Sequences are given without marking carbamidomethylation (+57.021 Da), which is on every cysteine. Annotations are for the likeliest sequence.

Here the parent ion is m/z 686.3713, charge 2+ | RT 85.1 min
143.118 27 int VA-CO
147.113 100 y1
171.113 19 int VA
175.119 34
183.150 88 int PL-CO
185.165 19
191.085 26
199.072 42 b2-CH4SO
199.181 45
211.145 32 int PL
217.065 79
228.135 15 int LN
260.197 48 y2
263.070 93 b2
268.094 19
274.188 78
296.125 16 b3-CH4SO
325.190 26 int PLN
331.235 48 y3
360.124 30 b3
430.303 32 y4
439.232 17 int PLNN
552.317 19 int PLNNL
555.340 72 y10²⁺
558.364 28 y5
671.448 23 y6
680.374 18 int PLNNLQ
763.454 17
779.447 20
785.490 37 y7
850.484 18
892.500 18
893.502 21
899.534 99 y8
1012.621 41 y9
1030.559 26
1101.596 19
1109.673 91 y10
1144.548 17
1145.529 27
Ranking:
1. M[Oxidation]DPLNNLQVAIK: 0.99
Monoisotopic mass: 1370.7228 Da | Intensity explained: 69% | Precursor neutral mass: 1370.728 Da

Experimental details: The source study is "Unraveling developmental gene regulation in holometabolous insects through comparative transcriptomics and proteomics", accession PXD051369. Material from Bombyx mori was analysed. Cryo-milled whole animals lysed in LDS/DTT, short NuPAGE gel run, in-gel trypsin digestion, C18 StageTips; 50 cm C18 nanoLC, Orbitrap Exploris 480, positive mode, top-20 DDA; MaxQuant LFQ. The sample: material: whole animal; time: pupa, day 3 post-pupation; stage: pupa. The protease here was trypsin. Mass spectrometer Orbitrap Exploris 480, fragmentation HCD.